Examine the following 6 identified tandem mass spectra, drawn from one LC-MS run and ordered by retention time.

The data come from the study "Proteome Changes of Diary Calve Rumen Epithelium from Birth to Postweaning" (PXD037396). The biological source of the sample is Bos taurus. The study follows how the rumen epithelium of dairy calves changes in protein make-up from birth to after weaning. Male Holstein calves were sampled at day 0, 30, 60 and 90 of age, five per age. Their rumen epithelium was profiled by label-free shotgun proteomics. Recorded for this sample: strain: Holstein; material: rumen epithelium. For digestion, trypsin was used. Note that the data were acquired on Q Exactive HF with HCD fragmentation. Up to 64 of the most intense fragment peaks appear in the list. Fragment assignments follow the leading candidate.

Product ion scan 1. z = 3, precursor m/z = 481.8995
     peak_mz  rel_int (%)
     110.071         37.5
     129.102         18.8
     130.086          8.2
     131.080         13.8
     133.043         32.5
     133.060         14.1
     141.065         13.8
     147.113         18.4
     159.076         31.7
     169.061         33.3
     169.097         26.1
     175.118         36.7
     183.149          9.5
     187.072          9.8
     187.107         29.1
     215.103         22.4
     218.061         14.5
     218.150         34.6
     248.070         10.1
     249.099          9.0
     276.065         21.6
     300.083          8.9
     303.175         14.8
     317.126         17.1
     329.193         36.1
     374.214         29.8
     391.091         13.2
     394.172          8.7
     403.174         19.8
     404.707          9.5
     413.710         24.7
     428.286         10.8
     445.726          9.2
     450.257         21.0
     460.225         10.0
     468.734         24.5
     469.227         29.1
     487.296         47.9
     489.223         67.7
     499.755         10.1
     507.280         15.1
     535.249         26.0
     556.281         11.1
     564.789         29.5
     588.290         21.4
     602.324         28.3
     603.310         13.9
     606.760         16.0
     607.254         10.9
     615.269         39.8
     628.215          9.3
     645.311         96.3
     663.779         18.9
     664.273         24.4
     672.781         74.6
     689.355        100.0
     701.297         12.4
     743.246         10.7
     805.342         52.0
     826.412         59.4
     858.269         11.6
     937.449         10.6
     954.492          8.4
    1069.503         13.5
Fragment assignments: {"y1-18": 129.102, "y1-17": 130.086, "y1": 147.113, "a2": 159.076, "b2-18": 169.061, "b2": 187.072, "y2": 218.150, "y4": 428.286, "y8^2": 450.257, "y9^2": 507.280, "y10-17^2": 556.281, "y10^2": 564.789}
Candidate sequences: {"EGEDNSNRNPIAK": 0.90}
Probable second peptide in the scan: SAC(cam)GVC(cam)PGR, charge 2, m/z 482.21; its peaks: y1 175.118, y3 329.193, y4 489.223, y5 588.290, y6 645.311, y7 805.342

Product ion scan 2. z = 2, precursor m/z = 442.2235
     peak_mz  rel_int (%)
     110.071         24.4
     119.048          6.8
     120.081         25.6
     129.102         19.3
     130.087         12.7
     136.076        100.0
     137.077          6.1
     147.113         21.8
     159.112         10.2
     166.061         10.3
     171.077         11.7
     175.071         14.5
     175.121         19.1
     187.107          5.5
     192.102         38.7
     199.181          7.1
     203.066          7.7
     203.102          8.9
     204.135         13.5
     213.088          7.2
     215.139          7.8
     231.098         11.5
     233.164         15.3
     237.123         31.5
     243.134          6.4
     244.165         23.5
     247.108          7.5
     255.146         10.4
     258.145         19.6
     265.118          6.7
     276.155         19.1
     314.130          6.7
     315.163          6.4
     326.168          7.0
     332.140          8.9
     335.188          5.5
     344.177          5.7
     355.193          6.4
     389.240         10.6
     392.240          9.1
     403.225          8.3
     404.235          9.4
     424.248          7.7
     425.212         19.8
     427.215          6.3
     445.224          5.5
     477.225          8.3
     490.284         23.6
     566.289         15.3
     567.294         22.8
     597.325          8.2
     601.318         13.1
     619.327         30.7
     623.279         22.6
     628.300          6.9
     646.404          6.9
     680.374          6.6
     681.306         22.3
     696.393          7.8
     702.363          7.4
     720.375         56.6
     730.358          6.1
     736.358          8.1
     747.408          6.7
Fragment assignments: {"y1-18": 129.102, "y1-17": 130.087, "Imm-Y": 136.076, "y1": 147.113, "a2": 237.123, "b2-18": 247.108, "y2-18": 258.145, "b2": 265.118, "y2": 276.155, "y3": 389.240, "y4": 490.284, "y5-18": 601.318, "y5": 619.327, "y6-18": 702.363, "y6": 720.375}
Candidate sequences: {"YTETLEK": 0.99}

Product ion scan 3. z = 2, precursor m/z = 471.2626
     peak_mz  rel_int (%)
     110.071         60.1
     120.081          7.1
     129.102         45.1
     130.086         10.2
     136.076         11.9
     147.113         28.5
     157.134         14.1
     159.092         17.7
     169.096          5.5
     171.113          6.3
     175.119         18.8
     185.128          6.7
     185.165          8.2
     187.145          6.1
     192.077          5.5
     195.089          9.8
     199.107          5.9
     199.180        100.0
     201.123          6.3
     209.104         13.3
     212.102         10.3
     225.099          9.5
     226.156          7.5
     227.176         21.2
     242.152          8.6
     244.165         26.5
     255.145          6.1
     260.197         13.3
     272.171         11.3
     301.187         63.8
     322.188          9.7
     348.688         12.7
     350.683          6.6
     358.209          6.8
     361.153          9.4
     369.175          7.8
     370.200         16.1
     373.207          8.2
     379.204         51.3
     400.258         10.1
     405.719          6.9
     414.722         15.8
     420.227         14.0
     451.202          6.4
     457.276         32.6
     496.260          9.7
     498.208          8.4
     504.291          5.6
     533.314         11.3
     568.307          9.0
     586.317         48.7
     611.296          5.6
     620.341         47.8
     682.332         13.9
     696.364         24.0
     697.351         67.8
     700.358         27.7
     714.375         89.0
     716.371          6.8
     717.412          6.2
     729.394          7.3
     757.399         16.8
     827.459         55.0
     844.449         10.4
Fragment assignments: {"Imm-H": 110.071, "y1-18": 129.102, "y1-17": 130.086, "y1": 147.113, "a2": 157.134, "b2": 185.128, "y2": 260.197, "b3": 322.188, "int SIC(cam)": 361.153, "y6-18^2": 370.200, "y6^2": 379.204, "y7-18^2": 405.719, "y7^2": 414.722, "y3": 420.227, "b5-18": 504.291, "y4": 533.314, "y5": 620.341, "b6": 682.332, "y6": 757.399}
Candidate sequences: {"LAHSIC(cam)LK": 0.99}
Probable second peptide in the scan: ILQEGVGPK, charge 2, m/z 470.78; its peaks: b2 227.176, y2 244.165, y3 301.187, y4 400.258, y5 457.276, y6 586.317, y7 714.375, y8 827.459

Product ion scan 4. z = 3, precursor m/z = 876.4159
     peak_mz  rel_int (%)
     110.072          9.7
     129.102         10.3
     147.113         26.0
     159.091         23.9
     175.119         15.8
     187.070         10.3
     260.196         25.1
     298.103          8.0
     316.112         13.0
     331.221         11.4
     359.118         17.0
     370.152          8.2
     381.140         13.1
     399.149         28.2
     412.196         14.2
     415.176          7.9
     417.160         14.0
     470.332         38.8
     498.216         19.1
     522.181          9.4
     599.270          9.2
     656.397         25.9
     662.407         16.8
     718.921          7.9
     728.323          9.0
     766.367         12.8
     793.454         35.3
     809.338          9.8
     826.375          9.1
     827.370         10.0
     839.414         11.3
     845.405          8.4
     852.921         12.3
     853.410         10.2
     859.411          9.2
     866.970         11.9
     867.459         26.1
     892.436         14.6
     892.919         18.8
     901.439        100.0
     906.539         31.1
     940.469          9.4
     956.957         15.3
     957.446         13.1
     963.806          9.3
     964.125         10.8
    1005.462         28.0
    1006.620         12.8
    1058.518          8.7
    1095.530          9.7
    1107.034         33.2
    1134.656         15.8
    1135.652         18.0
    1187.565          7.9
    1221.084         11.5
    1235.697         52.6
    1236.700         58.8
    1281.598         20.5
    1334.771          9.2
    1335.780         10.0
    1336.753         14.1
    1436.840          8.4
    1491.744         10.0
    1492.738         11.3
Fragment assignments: {"Imm-W": 159.091, "y1": 175.119, "y2": 331.221, "b4": 415.176, "b7-17": 809.338, "b7": 826.375, "y15^2": 852.921, "y16-18^2": 892.436, "y16-17^2": 892.919, "y16^2": 901.439, "y17-17^2": 956.957, "y18^2": 1058.518, "y19^2": 1107.034, "y22^2": 1221.084}
Candidate sequences: {"WGGNPWQPPTTPSPEPEPEPDRR": 0.90}

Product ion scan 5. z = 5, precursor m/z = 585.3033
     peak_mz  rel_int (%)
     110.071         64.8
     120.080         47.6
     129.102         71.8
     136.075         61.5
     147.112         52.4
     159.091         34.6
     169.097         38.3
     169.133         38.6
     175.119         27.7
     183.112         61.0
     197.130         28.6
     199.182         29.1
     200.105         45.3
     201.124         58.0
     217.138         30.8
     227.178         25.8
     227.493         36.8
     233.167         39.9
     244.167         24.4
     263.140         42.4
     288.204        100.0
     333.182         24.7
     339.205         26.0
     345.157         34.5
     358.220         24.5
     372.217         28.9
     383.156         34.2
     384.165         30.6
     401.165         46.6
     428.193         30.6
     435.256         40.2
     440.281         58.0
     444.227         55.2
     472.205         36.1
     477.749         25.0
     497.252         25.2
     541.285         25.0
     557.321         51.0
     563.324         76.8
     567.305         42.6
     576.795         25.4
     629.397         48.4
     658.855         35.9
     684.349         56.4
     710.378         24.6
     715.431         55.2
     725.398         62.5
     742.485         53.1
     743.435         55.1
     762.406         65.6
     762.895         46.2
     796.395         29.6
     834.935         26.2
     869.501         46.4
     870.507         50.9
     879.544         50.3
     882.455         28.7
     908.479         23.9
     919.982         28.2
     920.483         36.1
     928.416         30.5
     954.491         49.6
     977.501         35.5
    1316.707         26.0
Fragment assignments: {"Imm-H": 110.071, "Imm-F": 120.080, "y1-18": 129.102, "Imm-Y": 136.075, "y1": 147.112, "y3": 333.182, "b3": 345.157, "b4": 444.227, "y8^2": 477.749, "b5": 557.321, "y11^2": 658.855, "y6": 710.378, "b7": 725.398, "y14^2": 834.935, "y15-18^2": 882.455, "y16^2": 919.982, "y16^2 M+1": 920.483, "y8": 954.491, "y17^2": 977.501, "y11": 1316.707}
Candidate sequences: {"IAC(cam)VLPALMDGIQSHPHKPFYTIGEK": 0.90}

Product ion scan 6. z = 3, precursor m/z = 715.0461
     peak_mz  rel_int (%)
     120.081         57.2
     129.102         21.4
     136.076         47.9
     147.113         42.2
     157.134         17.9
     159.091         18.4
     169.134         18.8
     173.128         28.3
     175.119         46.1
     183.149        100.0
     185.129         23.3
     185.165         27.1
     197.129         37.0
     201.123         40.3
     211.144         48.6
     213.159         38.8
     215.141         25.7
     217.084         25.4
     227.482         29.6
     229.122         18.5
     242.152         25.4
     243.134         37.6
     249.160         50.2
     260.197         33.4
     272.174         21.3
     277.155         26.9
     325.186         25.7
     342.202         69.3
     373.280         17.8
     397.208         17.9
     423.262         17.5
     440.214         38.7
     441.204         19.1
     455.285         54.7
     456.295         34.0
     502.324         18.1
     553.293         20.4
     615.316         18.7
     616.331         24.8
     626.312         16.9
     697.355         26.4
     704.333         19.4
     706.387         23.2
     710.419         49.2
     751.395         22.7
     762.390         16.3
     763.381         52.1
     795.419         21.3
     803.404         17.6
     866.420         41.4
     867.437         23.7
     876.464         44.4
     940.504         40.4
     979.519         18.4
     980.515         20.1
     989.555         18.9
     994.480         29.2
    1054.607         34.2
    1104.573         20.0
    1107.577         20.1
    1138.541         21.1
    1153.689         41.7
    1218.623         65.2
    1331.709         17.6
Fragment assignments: {"Imm-F": 120.081, "a2": 157.134, "y1": 175.119, "b2": 185.129, "b4": 397.208, "y6": 751.395, "b8": 795.419, "y7": 866.420, "y8": 994.480, "y9": 1107.577}
Candidate sequences: {"LADPVEAVLQLQDC(cam)GVFIR": 0.90}